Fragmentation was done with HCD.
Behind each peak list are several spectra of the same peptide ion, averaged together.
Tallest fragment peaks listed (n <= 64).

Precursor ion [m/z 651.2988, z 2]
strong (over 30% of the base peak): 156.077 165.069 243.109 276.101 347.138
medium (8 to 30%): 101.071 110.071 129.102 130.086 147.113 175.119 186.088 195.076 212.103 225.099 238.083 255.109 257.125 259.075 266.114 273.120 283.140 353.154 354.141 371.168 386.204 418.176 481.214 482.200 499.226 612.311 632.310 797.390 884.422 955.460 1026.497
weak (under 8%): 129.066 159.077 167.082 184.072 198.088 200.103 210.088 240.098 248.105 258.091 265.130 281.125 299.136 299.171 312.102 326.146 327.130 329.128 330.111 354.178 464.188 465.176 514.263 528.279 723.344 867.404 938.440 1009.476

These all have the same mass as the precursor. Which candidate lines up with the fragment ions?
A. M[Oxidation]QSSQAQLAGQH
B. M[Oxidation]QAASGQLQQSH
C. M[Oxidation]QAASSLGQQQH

Chosen: B (M[Oxidation]QAASGQLQQSH).

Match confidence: 99%
Peak labels: 276.101 = b_2+ | 347.138 = b_3+ | 156.077 = y_1+ | 243.109 = y_2+ | 283.140 = b_3-CH4SO+ | 259.075 = b_2-NH3+ | 101.071 = imm Q | 884.422 = y_8+ | 955.460 = y_9+ | 482.200 = y_4-NH3+ | 212.103 = b_2-CH4SO+ | 371.168 = y_3+ | 1026.497 = y_10+ | 354.141 = y_3-NH3+ | 110.071 = imm H | 612.311 = y_5+ | 273.120 = internal-SGQ | 797.390 = y_7+ | 499.226 = y_4+ | 481.214 = y_4-H2O+ | 225.099 = y_2-H2O+ | 353.154 = y_3-H2O+ | 186.088 = internal-GQ | 255.109 = internal-SGQ-H2O | 418.176 = b_4+ | 257.125 = internal-QQ | 386.204 = internal-SGQL | 248.105 = a_2+ | 330.111 = b_3-NH3+ | 258.091 = b_2-H2O+ | 329.128 = b_3-H2O+ | 299.171 = internal-GQL | 867.404 = y_8-NH3+ | 723.344 = y_6-NH3+ | 938.440 = y_9-NH3+ | 200.103 = internal-QA | 354.178 = b_4-CH4SO+ | 1009.476 = y_10-NH3+ | 159.077 = internal-AS